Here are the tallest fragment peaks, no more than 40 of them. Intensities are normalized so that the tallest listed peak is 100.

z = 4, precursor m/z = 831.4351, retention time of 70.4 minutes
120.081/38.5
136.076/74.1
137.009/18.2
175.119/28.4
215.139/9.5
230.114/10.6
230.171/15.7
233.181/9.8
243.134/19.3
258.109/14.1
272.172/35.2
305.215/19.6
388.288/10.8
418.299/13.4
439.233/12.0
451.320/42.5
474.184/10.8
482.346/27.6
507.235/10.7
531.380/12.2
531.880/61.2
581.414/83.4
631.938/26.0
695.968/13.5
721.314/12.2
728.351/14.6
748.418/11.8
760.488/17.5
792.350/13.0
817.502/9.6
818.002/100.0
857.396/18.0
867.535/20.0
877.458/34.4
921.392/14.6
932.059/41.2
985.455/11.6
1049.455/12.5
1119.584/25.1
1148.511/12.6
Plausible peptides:
1. (+304.21)-IK(+304.21)LVVTQEDVELAYQEAM(+15.99)MNM(+15.99)AR	55%
2. (+304.21)-IK(+304.21)LVVTQEDVELAYQEAMM(+15.99)NM(+15.99)AR	35%
3. (+304.21)-IK(+304.21)LVVTQEDVELAYQEAM(+15.99)M(+15.99)NMAR	5%
The fragments leave the site open.
Organism: Homo sapiens
Labelled peaks, taking the likeliest candidate: 136.076 imm Y; 175.119 y(1); 215.139 int EL-CO; 230.114 int TQ; 243.134 int EL; 258.109 int QE; 305.215 cleaved tag; 418.299 b(1); 474.184 int TQED; 482.346 b(3)++; 507.235 y(4); 531.880 b(4)++; 581.414 b(5)++; 631.938 b(6)++; 695.968 b(7)++; 721.314 y(6)-CH4SO; 760.488 b(8)++; 792.350 y(7)-CH4SO; 818.002 b(9)++; 867.535 b(10)++; 921.392 y(8)-CH4SO; 932.059 b(11)++; 1049.455 y(9)-CH4SO

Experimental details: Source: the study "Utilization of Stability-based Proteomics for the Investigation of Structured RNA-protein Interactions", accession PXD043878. The analysed material came from Homo sapiens. Protein cleavage by trypsin. Peptides were fragmented with HCD and the spectra were recorded on Orbitrap Exploris 480.